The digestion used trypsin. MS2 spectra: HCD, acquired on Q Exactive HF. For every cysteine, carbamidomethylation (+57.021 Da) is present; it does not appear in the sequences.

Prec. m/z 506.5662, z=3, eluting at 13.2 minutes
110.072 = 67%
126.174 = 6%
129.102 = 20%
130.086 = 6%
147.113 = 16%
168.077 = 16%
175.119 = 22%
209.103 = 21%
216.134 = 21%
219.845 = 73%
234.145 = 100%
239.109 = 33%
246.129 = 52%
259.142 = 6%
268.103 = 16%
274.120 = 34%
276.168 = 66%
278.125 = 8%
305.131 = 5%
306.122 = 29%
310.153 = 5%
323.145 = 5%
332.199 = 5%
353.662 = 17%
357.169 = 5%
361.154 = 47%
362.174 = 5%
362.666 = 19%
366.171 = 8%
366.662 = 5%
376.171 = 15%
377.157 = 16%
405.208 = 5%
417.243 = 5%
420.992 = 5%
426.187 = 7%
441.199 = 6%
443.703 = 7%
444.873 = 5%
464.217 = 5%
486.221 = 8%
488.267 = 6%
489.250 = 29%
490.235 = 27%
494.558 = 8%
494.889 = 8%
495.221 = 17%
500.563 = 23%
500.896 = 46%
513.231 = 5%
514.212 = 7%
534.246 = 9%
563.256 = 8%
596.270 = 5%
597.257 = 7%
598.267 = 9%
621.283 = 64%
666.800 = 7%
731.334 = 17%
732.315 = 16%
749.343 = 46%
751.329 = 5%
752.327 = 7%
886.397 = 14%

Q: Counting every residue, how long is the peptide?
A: It contains 13 residues.

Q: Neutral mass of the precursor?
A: Evaluating 3 × (m/z − 1.00728) gives 1516.677 Da.

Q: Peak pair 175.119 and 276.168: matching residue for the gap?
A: The observed gap, 101.049, agrees with the residue mass of threonine (T), 101.048.

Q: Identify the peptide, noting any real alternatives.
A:
- QGHAHTHQSEETR - very high

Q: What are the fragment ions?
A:
175.119  y1
276.168  y2
405.208  y3
534.246  y4
621.283  y5
749.343  y6
886.397  y7
443.703  y7++
598.267  y10++
666.800  y11++
444.873  y11+++
323.145  b3
259.142  y2-NH3
731.334  y6-H2O
732.315  y6-NH3
366.171  y6-H2O++
366.662  y6-NH3++
168.077  b2-H2O
305.131  b3-H2O
306.122  b3-NH3
376.171  b4-H2O
377.157  b4-NH3
513.231  b5-H2O
514.212  b5-NH3
751.329  b7-H2O
752.327  b7-NH3
500.563  precursor-H2O+++
500.896  precursor-NH3+++
209.103  HA internal
110.072  immonium H